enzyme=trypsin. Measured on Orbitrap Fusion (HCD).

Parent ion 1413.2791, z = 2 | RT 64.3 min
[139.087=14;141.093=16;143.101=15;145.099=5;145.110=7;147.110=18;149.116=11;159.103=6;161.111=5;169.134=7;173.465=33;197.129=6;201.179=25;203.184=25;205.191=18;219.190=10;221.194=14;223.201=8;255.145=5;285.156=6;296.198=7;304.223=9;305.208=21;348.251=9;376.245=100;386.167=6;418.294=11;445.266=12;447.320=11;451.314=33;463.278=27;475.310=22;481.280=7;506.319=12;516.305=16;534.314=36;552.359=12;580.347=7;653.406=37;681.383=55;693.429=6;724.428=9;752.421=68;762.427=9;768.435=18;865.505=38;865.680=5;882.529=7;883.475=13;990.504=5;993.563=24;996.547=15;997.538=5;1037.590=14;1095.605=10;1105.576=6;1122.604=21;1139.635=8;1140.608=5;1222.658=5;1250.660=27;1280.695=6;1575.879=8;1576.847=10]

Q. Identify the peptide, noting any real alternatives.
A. [iTRAQ8plex]-ASAFALQEQPVVNAVIDDTTK[iTRAQ8plex]
Certainty: 99%

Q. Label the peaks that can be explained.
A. y1 451.314, y2 552.359, y3 653.406, y4 768.435, y5 883.475, y6 996.547, y7 1095.605, y9 1280.695, y12 1575.879, b1 376.245, b2 463.278, b3 534.314, b4 681.383, b5 752.421, b6 865.505, b7 993.563, b8 1122.604, b9 1250.660, b2-H2O 445.266, b3-H2O 516.305, b8-NH3 1105.576, a1 348.251, a3 506.319, a5 724.428, a9 1222.658, internal PV-CO 169.134, internal PV 197.129, internal VNA 285.156, internal QEQ 386.167, cleaved tag 305.208

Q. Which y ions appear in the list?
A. y1, y2, y3, y4, y5, y6, y7, y9 and y12.